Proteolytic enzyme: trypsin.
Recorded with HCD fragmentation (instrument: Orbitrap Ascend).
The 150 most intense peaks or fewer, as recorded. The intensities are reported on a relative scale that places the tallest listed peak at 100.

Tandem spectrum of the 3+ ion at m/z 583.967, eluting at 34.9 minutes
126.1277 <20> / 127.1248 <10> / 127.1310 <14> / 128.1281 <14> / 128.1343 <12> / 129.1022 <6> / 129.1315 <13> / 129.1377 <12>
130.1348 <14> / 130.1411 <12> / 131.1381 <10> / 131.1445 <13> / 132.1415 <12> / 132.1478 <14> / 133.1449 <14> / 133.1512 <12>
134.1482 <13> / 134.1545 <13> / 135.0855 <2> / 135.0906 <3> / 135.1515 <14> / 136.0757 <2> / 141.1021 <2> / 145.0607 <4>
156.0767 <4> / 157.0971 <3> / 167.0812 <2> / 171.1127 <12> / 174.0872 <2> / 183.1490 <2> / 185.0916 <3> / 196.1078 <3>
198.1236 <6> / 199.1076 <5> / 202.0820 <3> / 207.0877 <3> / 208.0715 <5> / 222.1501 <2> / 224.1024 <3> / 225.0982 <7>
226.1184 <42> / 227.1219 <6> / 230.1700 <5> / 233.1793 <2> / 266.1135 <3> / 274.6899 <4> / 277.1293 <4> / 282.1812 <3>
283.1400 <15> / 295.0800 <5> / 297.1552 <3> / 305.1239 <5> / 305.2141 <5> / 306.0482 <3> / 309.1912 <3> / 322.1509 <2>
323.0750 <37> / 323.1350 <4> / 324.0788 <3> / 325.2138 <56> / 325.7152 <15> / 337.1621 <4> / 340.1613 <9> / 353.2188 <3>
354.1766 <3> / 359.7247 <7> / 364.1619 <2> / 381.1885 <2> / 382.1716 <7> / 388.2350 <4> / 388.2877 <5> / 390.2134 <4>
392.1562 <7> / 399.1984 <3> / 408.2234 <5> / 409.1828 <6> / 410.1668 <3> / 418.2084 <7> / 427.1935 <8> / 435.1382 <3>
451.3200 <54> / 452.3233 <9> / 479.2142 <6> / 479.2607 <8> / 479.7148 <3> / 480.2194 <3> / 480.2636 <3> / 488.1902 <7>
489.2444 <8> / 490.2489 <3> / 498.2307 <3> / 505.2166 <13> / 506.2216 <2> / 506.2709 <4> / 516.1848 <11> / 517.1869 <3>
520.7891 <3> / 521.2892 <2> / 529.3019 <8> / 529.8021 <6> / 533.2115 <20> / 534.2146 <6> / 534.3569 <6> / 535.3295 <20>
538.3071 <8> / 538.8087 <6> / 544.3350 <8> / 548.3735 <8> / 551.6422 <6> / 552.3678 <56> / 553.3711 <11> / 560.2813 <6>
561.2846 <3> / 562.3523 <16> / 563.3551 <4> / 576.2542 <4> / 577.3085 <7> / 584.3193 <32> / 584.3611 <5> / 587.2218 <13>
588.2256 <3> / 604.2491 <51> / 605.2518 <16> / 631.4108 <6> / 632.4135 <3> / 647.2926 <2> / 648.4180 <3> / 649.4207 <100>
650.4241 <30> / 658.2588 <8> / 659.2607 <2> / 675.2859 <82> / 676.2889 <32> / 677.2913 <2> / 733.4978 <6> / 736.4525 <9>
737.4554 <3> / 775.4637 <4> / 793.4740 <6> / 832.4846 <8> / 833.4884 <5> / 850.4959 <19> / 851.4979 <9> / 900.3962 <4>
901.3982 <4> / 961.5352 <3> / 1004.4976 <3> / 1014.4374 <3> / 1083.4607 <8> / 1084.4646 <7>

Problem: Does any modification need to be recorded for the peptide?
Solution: Yes. The peptide carries the following: a TMTpro tag on the N-terminus, phosphorylation on T4 and a TMTpro tag on K11.

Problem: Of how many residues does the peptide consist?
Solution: 11 residues.

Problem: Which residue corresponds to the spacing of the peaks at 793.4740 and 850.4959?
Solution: Gap: 57.0219 | Match: glycine (G) | Residue mass: 57.0215

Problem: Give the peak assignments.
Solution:
* 451.3200 = y(1)
* 552.3678 = y(2)
* 649.4207 = y(3)
* 325.2138 = y(3) 2+
* 736.4525 = y(4)
* 793.4740 = y(5)
* 850.4959 = y(6)
* 900.3962 = b(5)
* 1014.4374 = b(7)
* 534.3569 = y(2)-H2O
* 631.4108 = y(3)-H2O
* 359.7247 = y(4)-H2O 2+
* 775.4637 = y(5)-H2O
* 388.2350 = y(5)-H2O 2+
* 832.4846 = y(6)-H2O
* 1083.4607 = b(8)-H2O
* 202.0820 = internal-GGS
* 305.2141 = whole tag
* 126.1277 = tag reporter
* 127.1248 = tag reporter
* 127.1310 = tag reporter
* 128.1281 = tag reporter
* 128.1343 = tag reporter
* 129.1315 = tag reporter
* 129.1377 = tag reporter
* 130.1348 = tag reporter
* 130.1411 = tag reporter
* 131.1381 = tag reporter
* 131.1445 = tag reporter
* 132.1415 = tag reporter
* 132.1478 = tag reporter
* 133.1449 = tag reporter
* 133.1512 = tag reporter
* 134.1482 = tag reporter
* 134.1545 = tag reporter
* 135.1515 = tag reporter
* 325.7152 = y(3) 2+ 13C
* 452.3233 = y(1) 13C
* 553.3711 = y(2) 13C
* 632.4135 = y(3)-H2O 13C
* 650.4241 = y(3) 13C
* 737.4554 = y(4) 13C
* 833.4884 = y(6)-H2O 13C
* 851.4979 = y(6) 13C
* 901.3982 = b(5) 13C
* 1084.4646 = b(8)-H2O 13C

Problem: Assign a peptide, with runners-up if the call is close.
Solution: [+304.2071]-DEGT[+79.9663]LGGSPTK[+304.2071]
Confidence in the match: very high, 98%
Could also be: none close

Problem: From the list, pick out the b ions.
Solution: b5 and b7.

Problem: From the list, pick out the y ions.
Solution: y1, y2, y3, y4, y5 and y6.

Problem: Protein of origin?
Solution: Centrosomal protein of 164 kDa (CEP164, Q9UPV0), residues 1206 to 1216.

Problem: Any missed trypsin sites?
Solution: No missed cleavages.